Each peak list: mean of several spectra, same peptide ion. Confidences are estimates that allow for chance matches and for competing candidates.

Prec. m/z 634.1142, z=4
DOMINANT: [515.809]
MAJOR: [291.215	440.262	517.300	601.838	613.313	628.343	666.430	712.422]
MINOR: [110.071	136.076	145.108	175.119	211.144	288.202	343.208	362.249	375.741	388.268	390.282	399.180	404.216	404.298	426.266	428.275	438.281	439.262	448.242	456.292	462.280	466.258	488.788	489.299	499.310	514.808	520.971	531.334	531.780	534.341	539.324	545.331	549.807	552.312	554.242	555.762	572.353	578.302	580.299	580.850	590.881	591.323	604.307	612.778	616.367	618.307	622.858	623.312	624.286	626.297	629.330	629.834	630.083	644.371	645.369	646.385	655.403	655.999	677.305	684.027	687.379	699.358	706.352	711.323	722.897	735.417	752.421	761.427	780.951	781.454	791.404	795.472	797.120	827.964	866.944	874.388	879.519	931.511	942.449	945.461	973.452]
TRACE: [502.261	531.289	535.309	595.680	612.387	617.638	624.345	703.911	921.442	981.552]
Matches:
  [iTRAQ4plex]-YGK[iTRAQ4plex]LEPLAEVDLRPQSSAK[iTRAQ4plex], probability 99%
Modified residues: an iTRAQ 4-plex tag on the N-terminus, an iTRAQ 4-plex tag on K3 and an iTRAQ 4-plex tag on K19 | Chemical formula: C105[13C]9H189N28[15N]3O33 | Matched intensity: 30% | Backbone bonds with an ion: 10 of 18 | Order not fixed by the main ion series: Y1-L4, V10-D11, L12-R13, P14-S17
Ions assigned: 136.076 (immonium Y), 145.108 (intact tag), 291.215 (y1), 362.249 (y2), 375.741 (b4^2), 440.262 (b5^2), 488.788 (b6^2), 515.809 (y8^2), 545.331 (b7^2), 552.312 (y14^3), 572.353 (internal GK[iTRAQ4plex]LE), 580.850 (b8^2), 612.387 (internal K[iTRAQ4plex]LEP), 622.858 (y10^2), 645.369 (b9^2), 687.379 (y11^2), 722.897 (y12^2), 752.421 (b11^2), 761.427 (y6), 827.964 (y14^2), 879.519 (b5)

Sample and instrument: The sample analysed here came from Plasmodium falciparum. Method used for fragmentation: HCD.